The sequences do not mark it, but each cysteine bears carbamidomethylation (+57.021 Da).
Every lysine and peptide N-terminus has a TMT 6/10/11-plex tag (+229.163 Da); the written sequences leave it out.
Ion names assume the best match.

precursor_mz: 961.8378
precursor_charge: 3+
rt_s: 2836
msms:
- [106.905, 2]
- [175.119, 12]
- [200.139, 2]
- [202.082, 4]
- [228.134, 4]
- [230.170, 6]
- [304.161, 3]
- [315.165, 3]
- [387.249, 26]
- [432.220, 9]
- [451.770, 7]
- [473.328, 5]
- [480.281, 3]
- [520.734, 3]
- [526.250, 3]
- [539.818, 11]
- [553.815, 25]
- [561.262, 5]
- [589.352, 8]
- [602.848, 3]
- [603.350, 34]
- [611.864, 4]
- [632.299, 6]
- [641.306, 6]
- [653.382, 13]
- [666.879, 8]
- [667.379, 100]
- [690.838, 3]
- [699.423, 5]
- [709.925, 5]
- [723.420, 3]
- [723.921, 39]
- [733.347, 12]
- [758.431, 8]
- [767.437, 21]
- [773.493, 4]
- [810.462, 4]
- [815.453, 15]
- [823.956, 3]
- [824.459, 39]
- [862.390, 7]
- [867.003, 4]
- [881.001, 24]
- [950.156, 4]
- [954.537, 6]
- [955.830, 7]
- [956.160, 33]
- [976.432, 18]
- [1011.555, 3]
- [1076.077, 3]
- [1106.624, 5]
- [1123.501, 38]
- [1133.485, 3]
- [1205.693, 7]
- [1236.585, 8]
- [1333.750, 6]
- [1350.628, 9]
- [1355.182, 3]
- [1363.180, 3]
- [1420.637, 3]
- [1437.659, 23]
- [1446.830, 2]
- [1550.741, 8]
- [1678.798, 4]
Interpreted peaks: 175.119 is y(1) | 304.161 is y(2) | 432.220 is y(3) | 561.262 is y(4) | 632.299 is y(5) | 733.347 is y(6) | 862.390 is y(7) | 976.432 is y(8) | 1123.501 is y(9) | 1236.585 is y(10) | 1350.628 is y(11) | 1437.659 is y(12) | 1550.741 is y(13) | 1678.798 is y(14) | 773.493 is b(3) | 387.249 is b(3)^2+ | 451.770 is b(4)^2+ | 480.281 is b(5)^2+ | 1106.624 is b(6) | 553.815 is b(6)^2+ | 1205.693 is b(7) | 603.350 is b(7)^2+ | 1333.750 is b(8) | 667.379 is b(8)^2+ | 1446.830 is b(9) | 723.921 is b(9)^2+ | 767.437 is b(10)^2+ | 824.459 is b(11)^2+ | 881.001 is b(12)^2+ | 954.537 is b(13)^2+ | 1011.555 is b(14)^2+ | 1076.077 is b(15)^2+ | 1355.182 is b(20)^2+ | 1420.637 is y(12)-17 | 758.431 is b(10)-18^2+ | 815.453 is b(11)-18^2+ | 955.830 is p-18^3+ | 956.160 is p-17^3+ | 200.139 is int(VQ-28) | 202.082 is int(SN) | 228.134 is int(VQ) | 315.165 is int(ISN) | 230.170 is intact tag
Possible sequences:
1. AKDEGFVQISNIFNETAEQER, probability 99%
Modified residues: only the fixed ones; Formula: C120[13C]8H201N31[15N]2O42; Matched intensity: 86%; Backbone bonds with an ion: 18 of 20; Measured neutral mass: 2882.492 Da

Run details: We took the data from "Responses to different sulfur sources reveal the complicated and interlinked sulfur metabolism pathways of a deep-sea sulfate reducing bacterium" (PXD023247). Sample species: Oceanidesulfovibrio marinus. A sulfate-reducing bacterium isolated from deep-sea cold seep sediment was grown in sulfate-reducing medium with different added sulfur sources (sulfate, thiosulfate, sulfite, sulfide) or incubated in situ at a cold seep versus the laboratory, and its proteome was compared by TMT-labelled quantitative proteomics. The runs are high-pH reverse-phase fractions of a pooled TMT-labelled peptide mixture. Recorded for this sample: run type: fraction series; strain: CS1; material: cells. Proteins were proteolysed with trypsin. Recorded with HCD fragmentation (instrument: Q Exactive Plus).